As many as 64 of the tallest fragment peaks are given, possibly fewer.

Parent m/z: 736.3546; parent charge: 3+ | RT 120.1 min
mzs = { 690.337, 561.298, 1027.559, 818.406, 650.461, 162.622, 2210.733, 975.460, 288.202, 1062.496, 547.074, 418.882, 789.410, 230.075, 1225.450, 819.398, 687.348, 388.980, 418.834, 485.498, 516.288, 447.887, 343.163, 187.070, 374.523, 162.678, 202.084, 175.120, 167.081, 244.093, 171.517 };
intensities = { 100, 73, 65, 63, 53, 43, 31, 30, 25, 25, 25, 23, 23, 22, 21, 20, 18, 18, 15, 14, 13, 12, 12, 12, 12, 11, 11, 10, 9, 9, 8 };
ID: LPS(ph)IVVEPTESGEVESGELR - favoured; else LPSIVVEPT(ph)ESGEVESGELR - outside chance
Positional isomers that this scan does not fully resolve.
Ion assignments for the leading candidate:
* 690.34 = y6
* 561.30 = y5
* 818.41 = b7
* 975.46 = y9
* 288.20 = y2
* 1062.50 = y10
* 789.41 = y7
* 187.07 = GE internal
* 175.12 = y1

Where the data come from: Origin (species): Carassius carassius. Sample details: material: brain; extract: phosphopeptides (TiO2 enrichment). The peptides result from digestion with trypsin. Instrument for these spectra: Q Exactive.